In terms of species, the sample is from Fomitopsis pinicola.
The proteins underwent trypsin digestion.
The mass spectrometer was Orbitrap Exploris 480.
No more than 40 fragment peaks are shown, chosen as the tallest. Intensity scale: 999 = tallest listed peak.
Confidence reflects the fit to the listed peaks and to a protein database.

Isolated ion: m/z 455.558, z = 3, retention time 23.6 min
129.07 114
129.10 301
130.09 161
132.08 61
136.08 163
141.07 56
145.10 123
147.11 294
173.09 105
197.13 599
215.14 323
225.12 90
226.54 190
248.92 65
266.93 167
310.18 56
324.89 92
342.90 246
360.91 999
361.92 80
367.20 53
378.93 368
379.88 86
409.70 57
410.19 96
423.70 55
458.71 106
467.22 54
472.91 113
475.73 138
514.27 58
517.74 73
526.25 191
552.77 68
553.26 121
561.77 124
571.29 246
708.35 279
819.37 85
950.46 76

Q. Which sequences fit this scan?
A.
- ELATNQHGFGYK - 99%

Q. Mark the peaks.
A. 129.10 -> y1-H2O, 130.09 -> y1-NH3, 136.08 -> imm. Y, 145.10 -> int. AT-CO, 147.11 -> y1, 173.09 -> int. AT, 215.14 -> a2, 225.12 -> b2-H2O, 310.18 -> y2, 367.20 -> y3, 410.19 -> y7-NH3++, 467.22 -> y8-NH3++, 475.73 -> y8++, 514.27 -> y4, 517.74 -> y9-NH3++, 526.25 -> y9++, 552.77 -> y10-H2O++, 553.26 -> y10-NH3++, 561.77 -> y10++, 571.29 -> y5, 708.35 -> y6, 819.37 -> y7-NH3, 950.46 -> y8

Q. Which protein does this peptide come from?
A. Peptidyl-prolyl cis-trans isomerase (FOMPIDRAFT_1025379, S8DTA1, Fomitopsis schrenkii), residues 36 to 47.

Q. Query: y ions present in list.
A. y1, y2, y3, y4, y5, y6, y8, y9 and y10.